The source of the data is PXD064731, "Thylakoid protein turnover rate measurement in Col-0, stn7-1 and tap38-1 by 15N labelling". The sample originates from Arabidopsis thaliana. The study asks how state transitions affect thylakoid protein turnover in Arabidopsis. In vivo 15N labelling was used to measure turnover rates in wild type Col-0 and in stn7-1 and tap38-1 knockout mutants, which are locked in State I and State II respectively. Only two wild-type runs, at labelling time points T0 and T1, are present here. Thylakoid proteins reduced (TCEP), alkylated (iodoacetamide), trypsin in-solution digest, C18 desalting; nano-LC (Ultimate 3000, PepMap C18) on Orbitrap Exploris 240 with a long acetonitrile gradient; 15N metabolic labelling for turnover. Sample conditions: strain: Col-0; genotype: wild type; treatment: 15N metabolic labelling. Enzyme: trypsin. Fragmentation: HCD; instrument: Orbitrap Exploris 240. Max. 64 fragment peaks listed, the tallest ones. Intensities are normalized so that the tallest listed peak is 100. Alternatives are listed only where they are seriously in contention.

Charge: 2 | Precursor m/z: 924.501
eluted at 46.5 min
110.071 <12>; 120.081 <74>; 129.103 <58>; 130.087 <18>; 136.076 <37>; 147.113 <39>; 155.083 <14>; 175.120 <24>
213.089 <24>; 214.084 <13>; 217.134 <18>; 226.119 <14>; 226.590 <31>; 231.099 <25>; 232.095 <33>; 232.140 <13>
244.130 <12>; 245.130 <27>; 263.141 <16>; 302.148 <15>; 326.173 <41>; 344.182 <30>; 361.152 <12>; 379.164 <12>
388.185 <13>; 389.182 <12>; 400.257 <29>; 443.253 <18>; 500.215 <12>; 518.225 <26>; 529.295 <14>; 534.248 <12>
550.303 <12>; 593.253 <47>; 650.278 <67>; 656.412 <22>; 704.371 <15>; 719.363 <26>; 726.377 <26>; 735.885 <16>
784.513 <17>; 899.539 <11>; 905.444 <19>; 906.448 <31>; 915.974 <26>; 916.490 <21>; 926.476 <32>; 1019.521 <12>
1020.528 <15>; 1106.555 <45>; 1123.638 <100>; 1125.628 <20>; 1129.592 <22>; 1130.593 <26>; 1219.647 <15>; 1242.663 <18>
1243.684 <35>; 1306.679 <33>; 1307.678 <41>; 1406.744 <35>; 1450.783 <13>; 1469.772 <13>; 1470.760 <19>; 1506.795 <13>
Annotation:
* 136.076 = imm. Y
* 175.120 = y1
* 213.089 = b2-H2O
* 231.099 = b2
* 232.140 = y2
* 326.173 = b3-H2O
* 344.182 = b3
* 443.253 = b4
* 656.412 = y6
* 784.513 = y7
* 899.539 = y8
* 915.974 = prec-NH3++
* 1129.592 = y10
* 1130.593 = y10 isotope
* 1242.663 = y11
Peptide: ETIVYLDDDKPITIGR (0.99)
Mods: none; Elemental formula: C82H134N20O28; Bond coverage: 10 of 15; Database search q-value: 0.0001